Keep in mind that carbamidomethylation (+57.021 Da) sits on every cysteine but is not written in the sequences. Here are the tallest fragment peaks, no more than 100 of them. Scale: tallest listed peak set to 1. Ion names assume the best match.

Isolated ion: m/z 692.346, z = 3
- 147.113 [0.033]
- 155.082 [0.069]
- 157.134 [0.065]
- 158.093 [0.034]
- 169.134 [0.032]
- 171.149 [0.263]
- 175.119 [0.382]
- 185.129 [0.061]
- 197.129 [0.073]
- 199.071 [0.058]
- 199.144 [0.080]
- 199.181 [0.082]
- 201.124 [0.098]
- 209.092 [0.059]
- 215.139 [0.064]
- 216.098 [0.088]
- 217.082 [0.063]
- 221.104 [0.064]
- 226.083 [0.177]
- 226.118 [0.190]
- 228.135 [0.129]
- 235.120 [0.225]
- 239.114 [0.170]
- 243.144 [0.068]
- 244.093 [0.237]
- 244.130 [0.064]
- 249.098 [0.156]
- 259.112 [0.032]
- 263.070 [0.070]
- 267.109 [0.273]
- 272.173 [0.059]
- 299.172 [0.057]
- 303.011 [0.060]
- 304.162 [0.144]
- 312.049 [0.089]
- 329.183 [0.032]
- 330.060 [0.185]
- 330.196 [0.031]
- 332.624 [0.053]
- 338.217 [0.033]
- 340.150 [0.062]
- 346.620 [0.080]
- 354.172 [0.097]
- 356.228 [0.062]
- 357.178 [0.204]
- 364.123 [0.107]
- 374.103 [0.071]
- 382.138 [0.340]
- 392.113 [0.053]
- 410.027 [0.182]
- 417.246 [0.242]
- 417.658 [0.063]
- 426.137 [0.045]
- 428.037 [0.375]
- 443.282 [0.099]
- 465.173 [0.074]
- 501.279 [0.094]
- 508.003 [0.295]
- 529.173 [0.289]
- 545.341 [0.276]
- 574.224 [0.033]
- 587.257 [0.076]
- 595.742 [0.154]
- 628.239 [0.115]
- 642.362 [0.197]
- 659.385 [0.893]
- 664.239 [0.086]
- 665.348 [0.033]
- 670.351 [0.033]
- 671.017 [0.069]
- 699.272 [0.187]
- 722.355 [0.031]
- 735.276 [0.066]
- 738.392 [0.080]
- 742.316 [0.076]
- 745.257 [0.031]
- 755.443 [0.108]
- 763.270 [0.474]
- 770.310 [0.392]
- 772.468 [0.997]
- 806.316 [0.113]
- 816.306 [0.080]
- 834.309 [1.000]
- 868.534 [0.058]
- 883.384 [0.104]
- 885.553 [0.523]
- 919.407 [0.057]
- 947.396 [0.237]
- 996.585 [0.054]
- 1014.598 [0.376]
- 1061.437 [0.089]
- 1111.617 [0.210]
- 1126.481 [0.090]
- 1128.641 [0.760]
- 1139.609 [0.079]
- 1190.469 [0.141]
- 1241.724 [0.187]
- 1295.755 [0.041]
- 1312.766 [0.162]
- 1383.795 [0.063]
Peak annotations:
* 157.13 = internal-AI-CO
* 158.09 = y1-NH3
* 175.12 = y1
* 185.13 = internal-AI
* 216.10 = internal-NE-CO
* 226.08 = internal-NE-H2O
* 228.14 = internal-IN
* 239.11 = a2
* 243.14 = internal-NK
* 244.09 = internal-NE
* 249.10 = b2-H2O
* 263.07 = internal-DM[Oxidation]
* 267.11 = b2
* 299.17 = internal-AIN
* 304.16 = y2
* 330.20 = y5^2
* 346.62 = b5^2
* 356.23 = internal-INK
* 357.18 = internal-INE
* 364.12 = b3-H2O
* 374.10 = internal-EDM[Oxidation]-H2O
* 382.14 = b3
* 392.11 = internal-EDM[Oxidation]
* 417.25 = y3
* 417.66 = b7^2
* 443.28 = y7^2
* 465.17 = b4-CH4SO
* 529.17 = b4
* 545.34 = y4
* 595.74 = b10^2
* 628.24 = b5-CH4SO
* 642.36 = y5-NH3
* 659.39 = y5
* 671.02 = precursor-CH4SO^3
* 699.27 = b6-CH4SO
* 735.28 = a6
* 745.26 = b6-H2O
* 755.44 = y6-NH3
* 763.27 = b6
* 770.31 = b7-CH4SO
* 772.47 = y6
* 806.32 = a7
* 816.31 = b7-H2O
* 834.31 = b7
* 868.53 = y7-NH3
* 885.55 = y7
* 947.40 = b8
* 996.59 = y8-H2O
* 1014.60 = y8
* 1061.44 = b9
* 1111.62 = y9-NH3
* 1126.48 = b10-CH4SO
* 1128.64 = y9
* 1190.47 = b10
* 1241.72 = y10
* 1312.77 = y11
* 1383.80 = y12
Best hit: HEDM[Oxidation]YAAINELINKLER 0.99
Formula: C89H143N25O30S
Calculated monoisotopic mass: 2074.0153 Da
Matched intensity: 75%
Bonds covered: 15 of 16
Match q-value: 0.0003
Taxon: Klebsiella pneumoniae
Measured neutral mass: 2074.016 Da
Residues whose order the peaks leave open: H1-E2

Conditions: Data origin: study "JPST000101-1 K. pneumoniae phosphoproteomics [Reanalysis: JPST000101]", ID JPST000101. Sample from Klebsiella pneumoniae. Phosphoproteomics of bacteria using a phosphopeptide enrichment protocol designed to identify over 1000 phosphopeptides from a single bacterial sample, used to define serine/threonine phosphorylation motifs. Recorded for this sample: extract: phosphopeptide enrichment. The digestion used trypsin. The mass spectrometer was TripleTOF 5600.